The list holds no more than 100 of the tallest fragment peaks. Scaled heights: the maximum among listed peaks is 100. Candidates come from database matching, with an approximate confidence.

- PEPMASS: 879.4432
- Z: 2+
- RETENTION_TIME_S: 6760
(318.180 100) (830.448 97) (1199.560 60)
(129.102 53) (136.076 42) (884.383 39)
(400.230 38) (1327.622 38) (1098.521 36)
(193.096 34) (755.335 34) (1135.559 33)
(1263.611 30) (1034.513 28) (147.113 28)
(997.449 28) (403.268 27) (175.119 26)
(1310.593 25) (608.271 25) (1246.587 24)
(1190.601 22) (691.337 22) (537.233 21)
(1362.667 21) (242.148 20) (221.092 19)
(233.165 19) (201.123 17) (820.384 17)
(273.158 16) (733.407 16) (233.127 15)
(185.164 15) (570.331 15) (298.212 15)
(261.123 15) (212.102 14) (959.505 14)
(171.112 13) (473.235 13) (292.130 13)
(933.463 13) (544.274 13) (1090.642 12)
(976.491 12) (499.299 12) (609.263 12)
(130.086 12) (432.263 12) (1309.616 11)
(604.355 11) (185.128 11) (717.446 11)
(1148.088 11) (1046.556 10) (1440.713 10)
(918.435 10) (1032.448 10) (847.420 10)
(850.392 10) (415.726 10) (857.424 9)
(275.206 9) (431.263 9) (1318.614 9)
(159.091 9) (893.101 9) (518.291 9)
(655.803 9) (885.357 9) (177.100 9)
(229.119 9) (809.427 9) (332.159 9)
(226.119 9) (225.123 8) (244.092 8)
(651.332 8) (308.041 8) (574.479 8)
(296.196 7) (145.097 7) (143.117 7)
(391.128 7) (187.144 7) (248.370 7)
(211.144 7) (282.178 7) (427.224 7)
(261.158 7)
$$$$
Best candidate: LGFIQTTLEFAM(ox)QDK
Est. probability: 99%
Runners-up: none in contention
Modified residues: oxidation on M12
Elemental formula: C79H124N18O25S
Calculated mass: 1756.8706 Da
Mass error: +0.7 ppm
Explained intensity: 46%
Cleavages seen: 11 of 14
Protein match: UTP--glucose-1-phosphate uridylyltransferase (BATR1942_15735, A0ABM5M1Q4)
Position in protein: 259-273
Protein's organism: Bacillus atrophaeus
Order not fixed by the main ion series: L1-G2, M12-D14
Assignments: y1 (147.113) | y4 (537.233) | y5 (608.271) | y6 (755.335) | y7 (884.383) | y8 (997.449) | y9 (1098.521) | y10 (1199.560) | y11 (1327.622) | y12 (1440.713) | b2 (171.112) | b3 (318.180) | b4 (431.263) | y1-H2O (129.102) | y1-NH3 (130.086) | y4-CH4SO (473.235) | y5-CH4SO (544.274) | y6-CH4SO (691.337) | y7-CH4SO (820.384) | y8-CH4SO (933.463) | y9-CH4SO (1034.513) | y10-CH4SO (1135.559) | y11-CH4SO (1263.611) | y11-H2O (1309.616) | y11-NH3 (1310.593) | y11-NH3^2+ (655.803) | a2 (143.117) | a4 (403.268) | internal M(ox)QD (391.128)

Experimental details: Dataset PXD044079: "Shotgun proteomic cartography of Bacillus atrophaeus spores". This one is from Bacillus atrophaeus ATCC 9372. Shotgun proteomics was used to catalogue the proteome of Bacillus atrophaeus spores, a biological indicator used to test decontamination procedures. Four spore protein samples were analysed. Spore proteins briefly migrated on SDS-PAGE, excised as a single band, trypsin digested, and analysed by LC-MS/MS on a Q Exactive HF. Sample conditions: strain: ATCC 9372; material: spores; extract: SDS-PAGE single band, trypsin digest. The sample was digested using trypsin. MS instrument: Q Exactive HF.